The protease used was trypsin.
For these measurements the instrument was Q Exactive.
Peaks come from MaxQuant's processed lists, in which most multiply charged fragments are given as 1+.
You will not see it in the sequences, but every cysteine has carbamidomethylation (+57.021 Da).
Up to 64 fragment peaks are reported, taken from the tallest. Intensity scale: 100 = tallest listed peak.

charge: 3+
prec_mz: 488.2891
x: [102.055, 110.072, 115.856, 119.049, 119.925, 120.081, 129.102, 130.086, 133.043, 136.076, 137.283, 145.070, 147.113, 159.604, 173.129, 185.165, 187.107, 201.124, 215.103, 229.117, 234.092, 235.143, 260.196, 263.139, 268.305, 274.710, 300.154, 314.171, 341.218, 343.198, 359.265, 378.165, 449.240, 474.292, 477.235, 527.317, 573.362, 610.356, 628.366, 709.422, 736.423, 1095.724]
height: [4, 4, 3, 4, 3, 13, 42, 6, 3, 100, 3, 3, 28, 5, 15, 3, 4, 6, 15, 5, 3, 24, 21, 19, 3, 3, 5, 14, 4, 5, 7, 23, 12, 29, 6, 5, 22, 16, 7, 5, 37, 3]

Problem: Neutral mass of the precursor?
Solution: 1461.845 Da, from (m/z − 1.00728) × 3.

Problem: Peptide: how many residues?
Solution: 13 residues long.

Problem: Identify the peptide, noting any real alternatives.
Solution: {"VKDLATVYVDVLK": 0.99}

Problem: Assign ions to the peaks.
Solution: y1 147.113, y2 260.196, y3 359.265, y4 474.292, y5 573.362, y6 736.423, b3 343.198, b5 527.317, b6 628.366, y1-H2O 129.102, y1-NH3 130.086, b6-H2O 610.356, b7-H2O 709.422, int. TV-CO 173.129, int. VD-CO 187.107, int. TV 201.124, int. VD 215.103, int. DL 229.117, int. VY-CO 235.143, int. VY 263.139, int. DLA 300.154, int. VDV 314.171, int. YVD 378.165, int. VYVD 477.235, imm. Y 136.076